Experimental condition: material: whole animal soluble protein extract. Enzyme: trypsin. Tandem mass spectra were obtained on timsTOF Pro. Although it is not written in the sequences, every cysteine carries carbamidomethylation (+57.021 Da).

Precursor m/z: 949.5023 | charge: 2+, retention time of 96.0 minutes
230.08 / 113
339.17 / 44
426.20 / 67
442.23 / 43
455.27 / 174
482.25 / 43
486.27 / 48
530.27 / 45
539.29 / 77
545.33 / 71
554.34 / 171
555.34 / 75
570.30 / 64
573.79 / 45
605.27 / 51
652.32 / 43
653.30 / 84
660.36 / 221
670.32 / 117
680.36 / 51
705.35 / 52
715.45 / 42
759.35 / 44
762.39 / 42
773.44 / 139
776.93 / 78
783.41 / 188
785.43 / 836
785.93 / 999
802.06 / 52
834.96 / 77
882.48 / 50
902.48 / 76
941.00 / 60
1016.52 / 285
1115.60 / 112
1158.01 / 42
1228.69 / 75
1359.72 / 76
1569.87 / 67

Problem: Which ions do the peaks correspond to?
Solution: 545.33: y(5); 660.36: y(6); 773.44: y(7); 902.48: y(8); 1016.52: y(9); 1115.60: y(10); 1228.69: y(11); 1359.72: y(12); 680.36: y(12)^2; 1569.87: y(14); 785.43: y(14)^2; 834.96: y(15)^2; 230.08: b(2); 426.20: b(4); 539.29: b(5); 670.32: b(6); 783.41: b(7); 882.48: b(8); 776.93: y(14)-17^2; 652.32: b(6)-18; 653.30: b(6)-17; 941.00: precursor-17^2; 455.27: int PIML; 554.34: int PIMLV; 785.93: y(14)^2 isotope

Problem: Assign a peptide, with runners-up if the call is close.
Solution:
#1 DNVPIMLVNEIDSTLPK (0.99)

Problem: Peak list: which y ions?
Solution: y5, y6, y7, y8, y9, y10, y11, y12, y14 and y15.